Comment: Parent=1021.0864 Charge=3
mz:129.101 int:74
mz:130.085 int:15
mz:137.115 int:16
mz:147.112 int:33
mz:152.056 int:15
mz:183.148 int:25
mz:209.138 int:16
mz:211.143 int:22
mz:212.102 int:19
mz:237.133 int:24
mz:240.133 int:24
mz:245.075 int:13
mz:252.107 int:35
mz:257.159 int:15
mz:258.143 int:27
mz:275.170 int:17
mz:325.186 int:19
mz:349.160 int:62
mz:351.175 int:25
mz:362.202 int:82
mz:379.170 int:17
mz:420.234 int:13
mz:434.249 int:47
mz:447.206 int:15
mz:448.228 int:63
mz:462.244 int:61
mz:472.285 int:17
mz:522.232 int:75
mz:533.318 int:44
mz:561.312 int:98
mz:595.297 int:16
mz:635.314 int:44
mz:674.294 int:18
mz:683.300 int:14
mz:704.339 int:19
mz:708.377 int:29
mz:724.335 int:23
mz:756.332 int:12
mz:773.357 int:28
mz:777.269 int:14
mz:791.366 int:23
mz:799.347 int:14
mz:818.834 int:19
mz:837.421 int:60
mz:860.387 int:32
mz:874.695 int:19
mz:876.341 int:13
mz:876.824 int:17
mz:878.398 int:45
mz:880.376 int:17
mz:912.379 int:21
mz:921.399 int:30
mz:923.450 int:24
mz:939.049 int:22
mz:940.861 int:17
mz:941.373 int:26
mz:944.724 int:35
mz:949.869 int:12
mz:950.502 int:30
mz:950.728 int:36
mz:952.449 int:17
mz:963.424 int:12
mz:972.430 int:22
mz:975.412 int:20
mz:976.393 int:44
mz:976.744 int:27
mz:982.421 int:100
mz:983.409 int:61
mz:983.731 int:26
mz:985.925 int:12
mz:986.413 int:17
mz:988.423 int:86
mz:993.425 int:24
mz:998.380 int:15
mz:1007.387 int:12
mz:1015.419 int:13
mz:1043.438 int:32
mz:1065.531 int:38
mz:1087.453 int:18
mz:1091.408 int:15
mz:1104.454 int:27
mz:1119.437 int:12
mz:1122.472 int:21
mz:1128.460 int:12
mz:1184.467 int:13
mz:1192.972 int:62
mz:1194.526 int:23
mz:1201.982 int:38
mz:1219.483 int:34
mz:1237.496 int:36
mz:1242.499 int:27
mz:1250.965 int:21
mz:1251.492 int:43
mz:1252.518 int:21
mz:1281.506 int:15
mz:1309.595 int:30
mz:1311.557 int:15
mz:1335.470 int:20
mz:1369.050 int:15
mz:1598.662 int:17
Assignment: IPNHVFEIDEDC[+57.0215]EKDEDSSS[+79.9663]LC[+57.0215]SQK
Conf.: 0.85
Competing matches: IPNHVFEIDEDC[+57.0215]EKDEDSS[+79.9663]SLC[+57.0215]SQK (prob. 0.15)
Positional isomers that this scan does not fully resolve.
Formula: C122H190N33O53PS2
Calculated monoisotopic mass: 3060.2366 Da
Precursor mass error: +0.3 ppm
Explained intensity: 59%
Cleavages seen: 19 of 24
From protein: Dedicator of cytokinesis protein 11 (DOCK11, Q5JSL3)
Taxon: Homo sapiens
Assigned peaks for the leading candidate: [(147.112, "y1"), (275.170, "y2"), (362.202, "y3"), (522.232, "y4"), (635.314, "y5"), (1091.408, "y9"), (1335.470, "y11"), (876.824, "y14^2+"), (1250.965, "y20^2+"), (211.143, "b2"), (325.186, "b3"), (462.244, "b4"), (561.312, "b5"), (708.377, "b6"), (837.421, "b7"), (950.502, "b8"), (1065.531, "b9"), (1309.595, "b11"), (1598.662, "b13"), (921.399, "b15^2+"), (985.925, "b16^2+"), (1043.438, "b17^2+"), (129.101, "y1-H2O"), (130.085, "y1-NH3"), (257.159, "y2-H2O"), (258.143, "y2-NH3"), (704.339, "y6-H3PO4"), (791.366, "y7-H3PO4"), (878.398, "y8-H3PO4"), (993.425, "y9-H3PO4"), (1122.472, "y10-H3PO4"), (1237.496, "y11-H3PO4"), (683.300, "y12-H3PO4^2+"), (949.869, "y16-H3PO4^2+"), (1007.387, "y17-H3PO4^2+"), (1201.982, "y20-H3PO4^2+"), (183.148, "a2"), (434.249, "a4"), (533.318, "a5"), (988.423, "precursor-H3PO4^3+"), (209.138, "int(HV-CO)"), (212.102, "int(PN)"), (237.133, "int(HV)"), (245.075, "int(DE)"), (252.107, "int(NH)"), (349.160, "int(PNH)"), (351.175, "int(NHV)"), (448.228, "int(PNHV)"), (595.297, "int(PNHVF)"), (724.335, "int(PNHVFE)"), (986.413, "b16^2+ isotope")]

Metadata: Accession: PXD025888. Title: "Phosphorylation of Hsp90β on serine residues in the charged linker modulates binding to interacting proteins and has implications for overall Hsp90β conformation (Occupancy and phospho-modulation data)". Species sampled: Homo sapiens. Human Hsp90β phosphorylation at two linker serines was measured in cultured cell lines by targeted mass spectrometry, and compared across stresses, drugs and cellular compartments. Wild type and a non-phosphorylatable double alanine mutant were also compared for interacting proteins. Acquisition was done on Orbitrap Fusion.